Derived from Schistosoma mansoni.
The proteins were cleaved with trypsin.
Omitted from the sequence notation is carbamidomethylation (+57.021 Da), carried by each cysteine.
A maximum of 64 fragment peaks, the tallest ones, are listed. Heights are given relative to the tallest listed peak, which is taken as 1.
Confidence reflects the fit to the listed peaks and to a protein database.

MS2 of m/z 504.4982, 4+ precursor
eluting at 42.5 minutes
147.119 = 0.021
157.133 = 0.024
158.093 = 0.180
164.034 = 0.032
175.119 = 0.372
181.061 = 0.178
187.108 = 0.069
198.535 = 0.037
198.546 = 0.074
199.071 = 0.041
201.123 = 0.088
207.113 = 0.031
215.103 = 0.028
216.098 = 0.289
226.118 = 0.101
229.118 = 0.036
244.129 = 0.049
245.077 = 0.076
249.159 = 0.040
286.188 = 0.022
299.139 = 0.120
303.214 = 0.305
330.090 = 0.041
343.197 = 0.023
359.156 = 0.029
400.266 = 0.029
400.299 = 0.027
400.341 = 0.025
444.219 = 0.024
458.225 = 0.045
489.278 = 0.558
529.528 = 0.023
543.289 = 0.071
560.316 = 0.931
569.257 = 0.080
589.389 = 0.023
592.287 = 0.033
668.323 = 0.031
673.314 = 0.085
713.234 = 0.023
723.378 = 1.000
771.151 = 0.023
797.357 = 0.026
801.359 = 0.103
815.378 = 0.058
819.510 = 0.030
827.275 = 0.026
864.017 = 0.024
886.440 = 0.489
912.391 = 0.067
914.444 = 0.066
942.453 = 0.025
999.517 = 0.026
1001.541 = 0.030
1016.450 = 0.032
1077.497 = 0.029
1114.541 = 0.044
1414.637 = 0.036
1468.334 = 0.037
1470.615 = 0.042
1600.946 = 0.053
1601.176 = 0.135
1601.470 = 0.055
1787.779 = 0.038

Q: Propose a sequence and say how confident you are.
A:
1. SQVDKDVEDLYYAGEKR: 99%

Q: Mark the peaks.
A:
* 158.093 = y1-NH3
* 175.119 = y1
* 187.108 = VD-CO internal
* 199.071 = b2-NH3
* 201.123 = VE-CO internal
* 215.103 = VD internal
* 216.098 = b2
* 229.118 = VE internal
* 244.129 = DK internal
* 245.077 = ED internal
* 286.188 = y2-NH3
* 303.214 = y2
* 343.197 = VDK internal
* 359.156 = DKD internal
* 458.225 = VDKD internal
* 489.278 = y4
* 543.289 = y5-NH3
* 560.316 = y5
* 673.314 = b6
* 723.378 = y6
* 886.440 = y7
* 999.517 = y8
* 1016.450 = b9
* 1114.541 = y9